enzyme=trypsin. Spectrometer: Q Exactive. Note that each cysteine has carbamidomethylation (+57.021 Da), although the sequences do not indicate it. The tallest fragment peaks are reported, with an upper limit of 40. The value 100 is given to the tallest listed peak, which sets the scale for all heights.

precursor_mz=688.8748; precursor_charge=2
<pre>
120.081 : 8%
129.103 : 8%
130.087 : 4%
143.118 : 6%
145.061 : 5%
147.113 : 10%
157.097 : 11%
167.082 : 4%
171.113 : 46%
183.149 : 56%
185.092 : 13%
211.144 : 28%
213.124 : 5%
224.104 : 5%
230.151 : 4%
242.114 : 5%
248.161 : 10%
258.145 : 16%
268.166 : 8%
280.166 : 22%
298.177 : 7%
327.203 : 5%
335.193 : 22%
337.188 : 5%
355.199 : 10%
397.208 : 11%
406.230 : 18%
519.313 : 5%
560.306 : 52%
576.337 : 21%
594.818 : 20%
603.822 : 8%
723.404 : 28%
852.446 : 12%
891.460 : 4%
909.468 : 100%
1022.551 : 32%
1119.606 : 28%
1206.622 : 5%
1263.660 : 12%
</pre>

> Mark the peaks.
147.11 -> y1 +K; 248.16 -> y2 +T; 335.19 -> y3 +S; 406.23 -> y4 +A; 519.31 -> y5 +L; 576.34 -> y6 +G; 723.40 -> y7 +F; 852.45 -> y8 +E; 909.47 -> y9 +G; 1022.55 -> y10 +L; 1119.61 -> y11 +P; 560.31 -> y11++; 603.82 -> y12++ +S; 1263.66 -> y13 +G; 171.11 -> b2 +IG; 258.15 -> b3 +S; 355.20 -> b4 +P; 129.10 -> y1-H2O; 130.09 -> y1-NH3; 891.46 -> y9-H2O; 594.82 -> y12-H2O++; 337.19 -> b4-H2O; 143.12 -> a2; 230.15 -> a3; 327.20 -> a4; 145.06 -> GS internal; 157.10 -> SP-CO internal; 167.08 -> SP-H2O internal; 183.15 -> PL-CO internal; 185.09 -> SP internal; 211.14 -> PL internal; 224.10 -> GSP-H2O internal; 242.11 -> GSP internal; 268.17 -> PLG internal; 280.17 -> SPL-H2O internal; 298.18 -> SPL internal; 397.21 -> PLGE internal; 120.08 -> imm F

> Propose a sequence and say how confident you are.
  IGSPLGEFGLASTK 99%

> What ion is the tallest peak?
Assignment for m/z 909.468: y9, i.e. the last 9 residues (GEFGLASTK), charge 1+.